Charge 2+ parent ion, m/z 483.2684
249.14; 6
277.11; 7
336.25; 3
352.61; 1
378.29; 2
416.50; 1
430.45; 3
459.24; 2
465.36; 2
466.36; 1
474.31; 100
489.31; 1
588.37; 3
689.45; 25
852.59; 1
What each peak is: 249.14 -> a2, 277.11 -> b2, 336.25 -> y7-H2O++, 378.29 -> b3, 474.31 -> p-H2O++, 588.37 -> y6, 689.45 -> y7
Top hit: IYTVSPASK, 99%
Modified residues: none | Precursor mass error: -0.7 ppm | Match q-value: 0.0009 | Precursor neutral mass: 964.522 Da | Stretches of unproven order: I1-Y2, V4-K9

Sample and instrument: Sample conditions: run type: fraction series; organism: Methanosaeta and Candidatus Velamenicoccus archaeovorus (enrichment culture); material: cells; medium: methanogenic medium with limonene as carbon source; extract: 10 000 S pellet (10kS cells); fraction: gel slice 01. The peptides come from proteins digested with trypsin. The peptide ions were fragmented by CID; the mass spectrometer was LTQ Orbitrap Velos. Fragment tolerance: 0.5 m/z.